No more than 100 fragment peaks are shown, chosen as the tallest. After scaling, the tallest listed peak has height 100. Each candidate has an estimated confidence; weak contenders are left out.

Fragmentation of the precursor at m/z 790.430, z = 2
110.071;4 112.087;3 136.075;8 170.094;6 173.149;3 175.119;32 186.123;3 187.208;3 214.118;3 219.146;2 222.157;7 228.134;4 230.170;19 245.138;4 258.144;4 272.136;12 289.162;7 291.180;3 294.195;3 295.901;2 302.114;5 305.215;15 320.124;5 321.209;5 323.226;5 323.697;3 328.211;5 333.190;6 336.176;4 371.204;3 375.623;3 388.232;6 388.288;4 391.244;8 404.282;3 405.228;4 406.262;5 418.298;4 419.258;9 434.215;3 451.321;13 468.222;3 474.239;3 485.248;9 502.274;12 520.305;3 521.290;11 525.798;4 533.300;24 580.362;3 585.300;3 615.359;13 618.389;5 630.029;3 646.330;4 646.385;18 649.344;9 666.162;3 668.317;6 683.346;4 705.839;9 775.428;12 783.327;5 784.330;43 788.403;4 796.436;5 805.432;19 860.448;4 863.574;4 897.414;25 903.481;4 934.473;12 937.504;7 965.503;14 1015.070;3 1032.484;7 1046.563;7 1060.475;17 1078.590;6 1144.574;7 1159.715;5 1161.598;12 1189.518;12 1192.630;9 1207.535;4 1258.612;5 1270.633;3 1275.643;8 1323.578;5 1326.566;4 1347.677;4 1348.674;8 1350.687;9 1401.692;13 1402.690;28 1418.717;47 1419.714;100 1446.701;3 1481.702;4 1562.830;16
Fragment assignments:
ion	m/z
y1	175.12
b2	533.30
y6	805.43
b3	646.39
cleaved tag	305.22
b5	965.50
y5	615.36
b4	775.43
y4	502.27
y7	934.47
y2-NH3	272.14
y9	1161.60
y4-NH3	485.25
b7	1192.63
b1	419.26
a5	937.50
y9-NH3	1144.57
y2	289.16
b6	1078.59
y3	388.23
a3	618.39
y6-NH3	788.40
Imm-R-NH3	112.09
y3-NH3	371.20
Top candidate: (+304.21)-NNIEW(+3.99)LNVNR [very likely]
Modifications: a TMTpro tag on the N-terminus and oxidation to kynurenine on W5 | Calculated mass: 1578.8439 Da | Explained intensity: 30% | Bonds covered: 9 of 9 | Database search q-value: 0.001 | Taxon: Mus musculus | Order taken from the database: none

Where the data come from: Source species: Mus musculus. Sample conditions: strain: C57BL/6J; genotype: wild type; mixed in run: ages 6, 15, 24 and 30 months. For digestion, trypsin was used. Run on Orbitrap Fusion Lumos.